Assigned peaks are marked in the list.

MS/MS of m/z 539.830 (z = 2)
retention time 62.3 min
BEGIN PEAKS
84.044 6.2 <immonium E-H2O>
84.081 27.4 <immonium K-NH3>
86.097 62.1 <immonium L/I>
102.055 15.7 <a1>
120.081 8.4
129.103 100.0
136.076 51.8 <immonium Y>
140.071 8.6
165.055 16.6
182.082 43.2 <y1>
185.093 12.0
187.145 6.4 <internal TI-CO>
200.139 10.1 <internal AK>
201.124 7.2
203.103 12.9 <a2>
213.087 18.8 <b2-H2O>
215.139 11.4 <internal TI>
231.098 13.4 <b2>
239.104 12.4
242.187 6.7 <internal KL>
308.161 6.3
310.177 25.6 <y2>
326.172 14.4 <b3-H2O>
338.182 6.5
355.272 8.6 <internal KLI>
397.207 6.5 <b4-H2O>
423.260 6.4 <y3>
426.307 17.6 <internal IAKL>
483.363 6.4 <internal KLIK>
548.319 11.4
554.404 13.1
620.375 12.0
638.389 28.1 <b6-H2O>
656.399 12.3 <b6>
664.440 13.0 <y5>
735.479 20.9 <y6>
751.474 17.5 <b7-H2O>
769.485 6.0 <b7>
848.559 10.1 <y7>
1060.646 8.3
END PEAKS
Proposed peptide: ETIAKLIKY 0.99
Formula: C51H87N11O14
Calculated monoisotopic mass: 1077.6434 Da
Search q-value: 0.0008
Protein: Glutamine--fructose-6-phosphate aminotransferase [isomerizing] 2 (GFPT2, O94808)
Residues: 147-155
Organism: Homo sapiens
Precursor neutral mass: 1077.645 Da

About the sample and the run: Source organism: Homo sapiens. Sample details: extract: MHC class I immunoprecipitated peptides. Digestion: none; peptides measured without protease treatment. The data come from orbitrap.